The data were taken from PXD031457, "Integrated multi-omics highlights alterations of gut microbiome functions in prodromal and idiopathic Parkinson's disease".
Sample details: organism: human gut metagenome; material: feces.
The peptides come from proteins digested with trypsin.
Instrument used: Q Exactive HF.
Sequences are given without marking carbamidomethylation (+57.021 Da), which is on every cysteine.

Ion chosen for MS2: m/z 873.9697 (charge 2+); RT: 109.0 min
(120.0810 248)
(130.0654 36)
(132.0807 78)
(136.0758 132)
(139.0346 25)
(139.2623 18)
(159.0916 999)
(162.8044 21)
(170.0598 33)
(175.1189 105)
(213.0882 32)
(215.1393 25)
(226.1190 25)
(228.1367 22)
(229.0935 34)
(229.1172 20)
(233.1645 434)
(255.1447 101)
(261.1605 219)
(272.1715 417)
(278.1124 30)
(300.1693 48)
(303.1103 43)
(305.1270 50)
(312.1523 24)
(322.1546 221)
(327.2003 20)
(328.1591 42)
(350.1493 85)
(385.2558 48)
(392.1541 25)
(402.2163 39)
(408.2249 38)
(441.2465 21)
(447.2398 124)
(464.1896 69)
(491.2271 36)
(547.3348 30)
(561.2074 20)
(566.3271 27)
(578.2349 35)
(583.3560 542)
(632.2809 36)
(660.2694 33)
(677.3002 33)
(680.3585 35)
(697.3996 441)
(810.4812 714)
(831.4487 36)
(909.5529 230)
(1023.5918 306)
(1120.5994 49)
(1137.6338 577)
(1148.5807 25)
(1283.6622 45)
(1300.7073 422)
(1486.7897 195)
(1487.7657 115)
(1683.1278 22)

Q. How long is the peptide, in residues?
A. Residues: 14.

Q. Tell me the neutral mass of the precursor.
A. With 1.00728 as the proton mass, (m/z − 1.00728) × 2 = 1745.925 Da.

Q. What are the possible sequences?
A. FIWYNNVINPTLPR (confident)

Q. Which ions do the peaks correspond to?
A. immonium F at 120.08, immonium Y at 136.08, immonium W at 159.09, y1 at 175.12, int TL at 215.14, int NN at 229.09, a2 at 233.16, y2-NH3 at 255.14, b2 at 261.16, y2 at 272.17, int YN at 278.11, int IW at 300.17, int WY-CO at 322.15, int NVI at 327.20, int NNV at 328.16, int WY at 350.15, y3 at 385.26, int YNN at 392.15, int NNVI at 441.25, b3 at 447.24, int WYN at 464.19, int YNNV at 491.23, y5-NH3 at 566.33, int WYNN at 578.23, y5 at 583.36, y6 at 697.40, y7 at 810.48, y8 at 909.55, y9 at 1023.59, y10-NH3 at 1120.60, y10 at 1137.63, y11-NH3 at 1283.66, y11 at 1300.71, y12 at 1486.79

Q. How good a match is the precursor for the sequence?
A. Error in ppm: -0.3 (calculated m/z 873.9699).

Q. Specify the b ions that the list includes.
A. b2 and b3.